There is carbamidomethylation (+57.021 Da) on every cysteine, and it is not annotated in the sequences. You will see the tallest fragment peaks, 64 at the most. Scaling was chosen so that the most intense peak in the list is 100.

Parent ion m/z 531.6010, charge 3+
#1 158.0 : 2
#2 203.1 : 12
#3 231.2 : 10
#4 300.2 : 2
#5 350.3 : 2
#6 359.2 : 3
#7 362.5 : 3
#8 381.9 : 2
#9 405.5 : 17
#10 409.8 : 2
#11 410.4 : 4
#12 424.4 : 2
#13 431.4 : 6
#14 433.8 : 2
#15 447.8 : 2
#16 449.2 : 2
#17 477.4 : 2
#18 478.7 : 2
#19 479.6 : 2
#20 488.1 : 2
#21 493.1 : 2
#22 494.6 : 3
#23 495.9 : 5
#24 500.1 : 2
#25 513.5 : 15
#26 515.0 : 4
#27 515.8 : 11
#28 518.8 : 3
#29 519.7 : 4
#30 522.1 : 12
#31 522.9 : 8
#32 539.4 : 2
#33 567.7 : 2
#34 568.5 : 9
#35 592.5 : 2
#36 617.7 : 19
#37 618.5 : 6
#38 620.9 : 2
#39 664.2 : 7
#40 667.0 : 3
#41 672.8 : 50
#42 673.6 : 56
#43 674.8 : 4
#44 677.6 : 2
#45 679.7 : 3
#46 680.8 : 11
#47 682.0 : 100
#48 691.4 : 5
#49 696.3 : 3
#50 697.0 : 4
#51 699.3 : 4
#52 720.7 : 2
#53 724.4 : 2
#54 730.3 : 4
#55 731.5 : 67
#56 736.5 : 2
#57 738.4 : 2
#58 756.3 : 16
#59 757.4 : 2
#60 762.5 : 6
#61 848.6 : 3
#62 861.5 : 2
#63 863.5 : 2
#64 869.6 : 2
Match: MVQVHELGCEGISK[Label:13C(6)] (0.99)
Mods: a heavy SILAC label on K14
Elemental formula: C60[13C]6H111N19O22S2
Mass error: +1.1 ppm
Bond coverage: 9 of 13
Protein: Protein transport protein Sec23A (Sec23a, Q01405)
Location: 172-185
Stretches of unproven order: H5-E6, E10-G11, I12-K14
Peaks accounted for: a2 at 203.1 | b2 at 231.2 | b3 at 359.2 | b8++ at 447.8 | y5 at 539.4 | y10++ at 568.5 | y11++ at 617.7 | b11++ at 620.9 | y12-H2O++ at 672.8 | y12++ at 682.0 | y6 at 699.3 | b6 at 724.4 | y13++ at 731.5 | y7 at 756.3 | y7 iso1 at 757.4 | y8 at 869.6

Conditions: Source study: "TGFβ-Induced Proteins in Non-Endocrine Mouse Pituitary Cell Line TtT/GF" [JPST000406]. Taxon: Mus musculus. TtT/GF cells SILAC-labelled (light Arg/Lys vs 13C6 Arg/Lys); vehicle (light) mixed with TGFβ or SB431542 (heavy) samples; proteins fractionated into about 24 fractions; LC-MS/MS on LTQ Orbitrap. Sample details: strain: TtT/GF; material: cultured cells; silac mix: vehicle (light) and TGFβ (heavy); fraction: fraction 9. The proteins underwent trypsin digestion. Acquisition instrument: LTQ Orbitrap. Fragments were measured at unit resolution, so match them within 0.5 m/z.